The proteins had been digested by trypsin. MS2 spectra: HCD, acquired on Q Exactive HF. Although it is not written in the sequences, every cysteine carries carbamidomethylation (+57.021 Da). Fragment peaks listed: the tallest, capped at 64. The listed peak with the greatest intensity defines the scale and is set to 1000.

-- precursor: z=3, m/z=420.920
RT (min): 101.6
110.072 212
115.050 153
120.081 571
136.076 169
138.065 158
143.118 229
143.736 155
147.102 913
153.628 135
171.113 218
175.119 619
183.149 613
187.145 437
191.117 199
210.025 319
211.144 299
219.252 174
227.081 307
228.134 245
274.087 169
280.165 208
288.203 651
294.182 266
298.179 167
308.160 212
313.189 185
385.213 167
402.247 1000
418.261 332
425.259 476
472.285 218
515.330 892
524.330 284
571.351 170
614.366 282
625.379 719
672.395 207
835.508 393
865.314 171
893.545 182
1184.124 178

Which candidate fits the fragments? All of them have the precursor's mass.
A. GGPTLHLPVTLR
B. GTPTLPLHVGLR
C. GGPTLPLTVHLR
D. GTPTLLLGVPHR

Choice C, GGPTLPLTVHLR.

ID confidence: 0.99
Fragment assignments: 110.072 immonium H, 115.050 b2, 175.119 y1, 288.203 y2, 313.189 y5^2+, 418.261 y7^2+, 425.259 y3, 524.330 y4, 625.379 y5, 835.508 y7